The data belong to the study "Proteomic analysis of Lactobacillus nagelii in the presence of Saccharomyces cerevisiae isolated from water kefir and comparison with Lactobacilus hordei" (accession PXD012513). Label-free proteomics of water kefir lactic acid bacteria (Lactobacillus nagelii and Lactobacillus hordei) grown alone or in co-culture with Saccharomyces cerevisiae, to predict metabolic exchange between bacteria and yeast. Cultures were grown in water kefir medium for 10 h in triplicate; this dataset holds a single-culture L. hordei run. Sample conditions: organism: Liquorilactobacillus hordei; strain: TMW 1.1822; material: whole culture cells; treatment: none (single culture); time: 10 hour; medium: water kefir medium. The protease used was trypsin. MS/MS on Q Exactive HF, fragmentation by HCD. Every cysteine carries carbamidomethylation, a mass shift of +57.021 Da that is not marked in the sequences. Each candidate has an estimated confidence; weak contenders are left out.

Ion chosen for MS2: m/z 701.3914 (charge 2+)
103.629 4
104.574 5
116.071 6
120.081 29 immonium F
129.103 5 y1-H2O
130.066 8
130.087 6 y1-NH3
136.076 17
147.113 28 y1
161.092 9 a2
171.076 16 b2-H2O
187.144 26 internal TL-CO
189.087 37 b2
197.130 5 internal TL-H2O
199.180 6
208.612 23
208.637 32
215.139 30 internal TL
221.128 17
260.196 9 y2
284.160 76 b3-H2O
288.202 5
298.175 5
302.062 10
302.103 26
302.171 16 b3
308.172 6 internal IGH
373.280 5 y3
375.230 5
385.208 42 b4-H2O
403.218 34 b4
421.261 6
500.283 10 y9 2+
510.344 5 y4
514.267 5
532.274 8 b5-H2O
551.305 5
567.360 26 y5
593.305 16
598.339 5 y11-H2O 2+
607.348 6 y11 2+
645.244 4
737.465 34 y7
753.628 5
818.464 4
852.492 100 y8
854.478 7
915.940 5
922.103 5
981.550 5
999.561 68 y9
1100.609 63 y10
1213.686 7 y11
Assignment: STLTFN[Deamidated]GIGHIIK
Confidence: 0.99
Modified residues: deamidation on N6
Molecular formula: C64H104N16O19
Precursor error: +1.3 ppm
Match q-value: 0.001
Measured neutral mass: 1400.768 Da
Stretches of unproven order: S1-T2, G7-I8